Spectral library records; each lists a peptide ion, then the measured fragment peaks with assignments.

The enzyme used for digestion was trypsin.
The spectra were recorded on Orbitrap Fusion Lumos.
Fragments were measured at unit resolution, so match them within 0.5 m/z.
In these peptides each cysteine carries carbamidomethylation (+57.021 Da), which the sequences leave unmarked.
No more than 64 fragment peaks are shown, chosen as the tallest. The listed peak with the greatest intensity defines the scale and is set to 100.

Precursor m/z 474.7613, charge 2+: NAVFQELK
100.99 | 3,
102.18 | 3,
110.13 | 6,
113.10 | 11,
120.10 | 23 <imm(F)>,
129.14 | 19 <y1-H2O>,
130.05 | 13,
136.09 | 3,
141.09 | 21,
143.10 | 8,
147.18 | 17 <y1>,
157.15 | 3,
158.08 | 80 <a2>,
165.13 | 7,
168.99 | 3 <b2-NH3>,
186.01 | 55 <b2>,
213.12 | 4,
219.12 | 5,
221.24 | 3,
223.09 | 11,
226.12 | 9,
237.09 | 3,
240.14 | 8,
241.18 | 4,
242.21 | 5 <y2-H2O>,
247.20 | 5,
249.12 | 4,
251.13 | 11,
258.09 | 13,
260.16 | 24 <y2>,
276.11 | 25,
285.15 | 25 <b3>,
328.20 | 8,
332.75 | 9 <y5^2>,
371.18 | 28 <y3-H2O>,
375.14 | 10,
386.10 | 3,
388.16 | 3,
389.23 | 18 <y3>,
405.18 | 36,
427.56 | 4,
433.07 | 5,
443.12 | 3,
456.11 | 4,
488.31 | 5,
499.26 | 8 <y4-H2O>,
500.28 | 16 <y4-NH3>,
504.28 | 12,
517.31 | 23 <y4>,
518.26 | 8 <y4+i>,
559.31 | 4,
589.11 | 4,
617.39 | 4,
629.34 | 6,
664.31 | 100 <y5>,
665.31 | 3 <y5+i>,
671.32 | 4 <b6-H2O>,
674.37 | 3,
689.22 | 7 <b6>,
751.21 | 3,
763.44 | 50 <y6>,
774.27 | 8,
834.39 | 12 <y7>,
844.47 | 25
Probability: 99%

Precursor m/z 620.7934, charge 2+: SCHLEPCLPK
105.02 | 16,
110.05 | 52 <imm(H)>,
129.04 | 27 <y1-H2O>,
130.15 | 8,
131.13 | 8,
133.10 | 8,
147.14 | 16 <y1>,
167.28 | 5,
212.67 | 9,
213.27 | 7,
223.11 | 8,
226.18 | 20 <y2-H2O>,
227.24 | 5,
230.00 | 8 <b2-H2O>,
243.06 | 9,
244.17 | 100 <y2>,
248.15 | 13 <b2>,
258.18 | 19,
276.14 | 27,
294.22 | 16,
343.12 | 6,
357.19 | 20 <y3 or a3>,
362.27 | 8,
367.08 | 11 <b3-H2O>,
369.16 | 30,
371.08 | 29,
385.17 | 44 <b3>,
430.21 | 7,
434.26 | 7,
439.10 | 7,
443.04 | 10,
470.30 | 11 <a4>,
497.29 | 75 <y8^2>,
498.22 | 39,
499.03 | 6,
500.02 | 12,
502.51 | 6,
507.80 | 9,
574.04 | 7,
585.01 | 8,
589.76 | 10,
599.19 | 12,
611.89 | 21 <parent-H2O^2>,
614.33 | 60 <y5>,
627.26 | 56 <b5>,
695.24 | 7,
725.23 | 10,
743.35 | 35 <y6>,
750.18 | 12,
753.16 | 5,
768.40 | 8,
781.23 | 5,
793.47 | 9,
853.33 | 5,
856.29 | 32 <y7>,
859.35 | 6,
866.32 | 5 <b7-H2O>,
878.33 | 6,
884.23 | 11 <b7>,
893.41 | 7,
906.38 | 7,
969.38 | 9 <a8>,
981.54 | 6,
993.43 | 10 <y8>
Probability: 99%

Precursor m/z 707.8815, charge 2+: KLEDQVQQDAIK
101.16 | 6 <a1>,
129.16 | 73 <y1-H2O>,
130.21 | 13,
133.06 | 4,
147.11 | 59 <y1>,
159.10 | 34,
160.14 | 15,
175.09 | 6,
195.18 | 5,
197.14 | 10,
200.21 | 4,
212.91 | 5,
219.25 | 4,
224.09 | 9 <b2-H2O>,
226.99 | 8,
240.20 | 6,
242.13 | 16 <b2>,
243.28 | 4,
244.12 | 100,
245.16 | 47,
260.26 | 18 <y2>,
278.17 | 31,
279.09 | 14,
315.11 | 11,
331.22 | 10 <y3>,
343.27 | 10 <a3>,
353.15 | 12 <b3-H2O>,
355.06 | 19,
371.23 | 10 <b3>,
372.26 | 8,
373.24 | 12,
430.17 | 35,
431.24 | 54,
446.31 | 19 <y4>,
454.36 | 12,
464.20 | 13,
465.26 | 35 <y8^2>,
482.32 | 9,
486.27 | 15 <b4>,
542.66 | 22,
556.12 | 8,
562.26 | 8,
567.23 | 6,
574.23 | 9 <y5>,
575.19 | 16,
593.25 | 32,
596.24 | 7 <b5-H2O>,
614.26 | 6 <b5>,
625.58 | 8,
648.89 | 10,
668.59 | 10,
685.18 | 11,
691.30 | 17,
698.69 | 11 <parent-H2O^2>,
702.38 | 22 <y6>,
713.25 | 23 <b6>,
784.27 | 5 <y7-NH3>,
799.41 | 5,
801.37 | 18 <y7>,
824.48 | 8 <b7-NH3>,
841.38 | 8 <b7>,
912.42 | 5 <y8-NH3>,
969.80 | 4,
1173.61 | 9 <y10>
Probability: 99%

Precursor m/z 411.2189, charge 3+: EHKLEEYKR
102.02 | 7 <a1>,
110.06 | 17 <imm(H)>,
111.03 | 5,
115.29 | 2,
120.16 | 3,
126.07 | 3,
129.15 | 32,
130.10 | 20,
136.09 | 5 <imm(Y)>,
147.06 | 7,
157.11 | 2 <y1-H2O>,
175.13 | 23 <y1>,
176.06 | 7,
204.26 | 3,
209.14 | 4,
212.20 | 3,
215.10 | 3,
220.50 | 3,
221.16 | 17,
224.10 | 3,
233.59 | 8,
234.96 | 4,
237.33 | 3,
239.12 | 7 <a2>,
240.12 | 2,
244.13 | 4,
248.12 | 3,
249.16 | 21 <b2-H2O>,
252.05 | 11,
267.07 | 10 <b2>,
296.08 | 6,
303.26 | 8 <y2>,
336.17 | 9,
363.00 | 7,
368.35 | 9 <y8^3>,
377.18 | 10 <b3-H2O>,
379.24 | 100,
393.18 | 15,
399.36 | 11,
432.26 | 7,
434.42 | 8,
466.19 | 19 <y3>,
469.72 | 6,
476.20 | 4,
483.36 | 9 <y7^2>,
504.33 | 6,
531.45 | 3,
532.34 | 5,
554.45 | 3,
560.09 | 3,
577.19 | 4,
583.37 | 3,
595.32 | 12 <y4>,
601.38 | 7,
615.20 | 11,
632.26 | 3,
637.08 | 3,
644.42 | 4,
660.31 | 9,
661.27 | 6,
700.34 | 3,
706.10 | 3,
724.36 | 11 <y5>,
837.34 | 10 <y6>
Probability: 99%

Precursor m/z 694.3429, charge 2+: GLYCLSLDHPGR
104.06 | 6,
110.09 | 6 <imm(H)>,
115.19 | 5,
129.13 | 5,
130.02 | 3,
133.14 | 5,
136.07 | 100 <imm(Y)>,
143.09 | 17 <a2>,
161.02 | 3,
171.11 | 7 <b2>,
171.95 | 4,
175.13 | 10 <y1>,
181.10 | 19,
183.14 | 3,
201.04 | 9,
207.11 | 9,
226.13 | 13,
227.12 | 5,
229.15 | 9,
230.14 | 5,
232.08 | 5 <y2>,
235.10 | 7,
246.20 | 15,
247.13 | 8,
274.08 | 11,
303.07 | 19,
324.12 | 19,
325.20 | 11,
326.26 | 10,
329.22 | 63 <y3>,
334.21 | 14 <b3>,
351.10 | 9,
403.09 | 12,
407.20 | 5,
416.27 | 5,
425.25 | 5,
437.17 | 7,
447.89 | 7 <y8^2>,
466.27 | 84 <y4>,
491.18 | 5,
494.09 | 14 <b4>,
495.08 | 6 <b4+i>,
508.18 | 7,
519.16 | 6,
527.67 | 17 <y9^2>,
562.29 | 4,
563.15 | 7,
579.36 | 6 <a5>,
581.27 | 22 <y5>,
586.29 | 4,
589.12 | 4,
609.24 | 14 <y10^2>,
637.37 | 7,
652.30 | 4,
666.01 | 10 <y11^2>,
676.29 | 10 <b6-H2O>,
677.30 | 5,
703.47 | 3,
763.37 | 4 <y7-H2O>,
781.38 | 85 <y7>,
809.61 | 3,
873.53 | 10,
876.48 | 3 <y8-H2O>,
894.49 | 57 <y8>
Probability: 99%

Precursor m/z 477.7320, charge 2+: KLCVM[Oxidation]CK
129.08 | 100 <y1-H2O>,
130.04 | 10,
147.12 | 20 <y1>,
153.00 | 5,
166.22 | 5,
175.18 | 6,
181.23 | 19,
183.03 | 9,
186.22 | 15,
197.17 | 16,
211.92 | 7,
232.14 | 13,
232.96 | 10,
242.27 | 5 <b2>,
243.07 | 7,
244.70 | 7,
258.08 | 15,
265.07 | 15,
274.98 | 11,
287.94 | 14,
305.19 | 20,
307.22 | 42 <y2>,
328.29 | 15,
340.89 | 10,
348.29 | 12,
390.25 | 28,
396.18 | 21,
399.96 | 69,
411.15 | 15,
417.68 | 11,
443.49 | 13,
445.73 | 40,
455.07 | 17,
469.39 | 16,
489.38 | 13,
501.67 | 13,
519.08 | 7,
553.18 | 21 <y4>,
556.40 | 16,
560.95 | 4,
562.14 | 7,
576.15 | 6,
584.46 | 4,
592.07 | 4,
628.34 | 8,
648.03 | 10,
649.29 | 71,
649.95 | 10,
665.56 | 3,
681.98 | 7,
696.48 | 10,
713.27 | 80 <y5>,
762.36 | 47,
772.45 | 4,
782.22 | 5,
826.23 | 23 <y6>,
831.25 | 6,
909.47 | 5
Probability: 99%